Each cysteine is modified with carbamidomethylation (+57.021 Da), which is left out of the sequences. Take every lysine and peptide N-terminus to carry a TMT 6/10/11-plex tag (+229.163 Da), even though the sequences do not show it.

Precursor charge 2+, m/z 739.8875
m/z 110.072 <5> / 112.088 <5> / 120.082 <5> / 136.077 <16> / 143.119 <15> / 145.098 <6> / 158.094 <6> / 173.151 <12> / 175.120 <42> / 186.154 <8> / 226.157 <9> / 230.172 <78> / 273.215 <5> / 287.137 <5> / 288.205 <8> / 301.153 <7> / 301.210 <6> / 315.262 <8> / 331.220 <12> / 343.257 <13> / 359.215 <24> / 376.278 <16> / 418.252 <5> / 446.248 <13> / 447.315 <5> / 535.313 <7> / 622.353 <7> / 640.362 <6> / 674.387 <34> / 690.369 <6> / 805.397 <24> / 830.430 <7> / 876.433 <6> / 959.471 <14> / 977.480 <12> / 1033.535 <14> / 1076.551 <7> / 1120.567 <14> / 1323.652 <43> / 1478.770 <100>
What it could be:
1) ESPFDATVVER	high
PTMs: only the fixed ones
Chemical formula: C62[13C]4H104N15[15N]O22
Monoisotopic mass: 1477.7616 Da
Error: -0.8 ppm
Intensity explained: 67%
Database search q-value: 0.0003
Protein: Glutamyl-tRNA(Gln) amidotransferase subunit A (gatA, Q0KFF8)
Protein positions: 101-111
Species: Cupriavidus necator
Neutral mass: 1477.760 Da
Peak labels: [(112.088, "imm(R-NH3)"), (120.082, "imm(F)"), (158.094, "y1-NH3"), (175.120, "y1"), (230.172, "tag ion"), (287.137, "y2-NH3"), (331.220, "a1"), (359.215, "b1"), (418.252, "a2"), (446.248, "b2"), (674.387, "y6"), (690.369, "b4"), (805.397, "b5"), (876.433, "b6"), (959.471, "b7-H2O"), (977.480, "b7"), (1033.535, "y9"), (1076.551, "b8"), (1120.567, "y10"), (1478.770, "precursor")]

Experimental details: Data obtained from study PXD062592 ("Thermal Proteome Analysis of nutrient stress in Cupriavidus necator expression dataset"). The sample was obtained from Cupriavidus necator H16. Recorded for this sample: strain: H16; material: cells. The peptides come from proteins digested with trypsin. MS/MS acquired on Q Exactive. Where isotope peaks gave a fragment's charge, it was converted to its singly charged m/z.